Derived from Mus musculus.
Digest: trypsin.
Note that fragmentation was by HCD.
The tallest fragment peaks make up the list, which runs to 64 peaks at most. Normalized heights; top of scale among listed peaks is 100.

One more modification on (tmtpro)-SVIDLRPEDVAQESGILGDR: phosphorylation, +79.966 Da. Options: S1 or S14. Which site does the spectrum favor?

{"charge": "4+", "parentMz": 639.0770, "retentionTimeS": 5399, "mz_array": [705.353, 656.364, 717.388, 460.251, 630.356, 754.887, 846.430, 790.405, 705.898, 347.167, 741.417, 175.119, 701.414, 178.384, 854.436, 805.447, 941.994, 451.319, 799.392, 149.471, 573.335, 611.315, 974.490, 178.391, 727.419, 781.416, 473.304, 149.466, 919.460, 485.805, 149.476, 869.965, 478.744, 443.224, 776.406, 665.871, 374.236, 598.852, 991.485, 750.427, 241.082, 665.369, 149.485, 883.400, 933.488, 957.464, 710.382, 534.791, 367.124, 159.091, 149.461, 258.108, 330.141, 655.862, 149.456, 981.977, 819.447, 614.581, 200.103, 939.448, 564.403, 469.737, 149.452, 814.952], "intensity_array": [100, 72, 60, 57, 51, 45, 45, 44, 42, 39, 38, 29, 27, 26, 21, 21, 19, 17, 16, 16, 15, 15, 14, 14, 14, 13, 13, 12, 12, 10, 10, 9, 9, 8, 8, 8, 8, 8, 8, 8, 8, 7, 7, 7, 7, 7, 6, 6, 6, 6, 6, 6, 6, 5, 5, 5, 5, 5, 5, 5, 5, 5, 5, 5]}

The site that agrees with b9^2+ at 705.353, y7 at 717.388 and b10^2+ at 754.887 is S1 and not S14. It is on S1, making the peptide (tmtpro)-S(ph)VIDLRPEDVAQESGILGDR.

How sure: confident, 99%
Explained peaks: 175.119 y1 | 200.103 AQ internal | 258.108 QE internal | 330.141 y3-NH3 | 347.167 y3 | 443.224 y4-NH3 | 460.251 y4 | 473.304 b2-H3PO4 | 478.744 y9-H2O^2+ | 485.805 b6-H3PO4^2+ | 534.791 b6^2+ | 573.335 y5 | 598.852 b8-H3PO4^2+ | 614.581 p-H3PO4^4+ | 630.356 y6 | 656.364 a3 | 701.414 b4-H3PO4 | 705.353 b9^2+ | 705.898 b10-H3PO4^2+ | 717.388 y7 | 741.417 b11-H3PO4^2+ | 754.887 b10^2+ | 790.405 b11^2+ | 799.392 b4 | 805.447 b12-H3PO4^2+ | 846.430 y8 | 854.436 b12^2+ | 869.965 b13-H3PO4^2+ | 941.994 b15-H3PO4^2+ | 957.464 y9-NH3 | 974.490 y9 | 981.977 b15-H2O^2+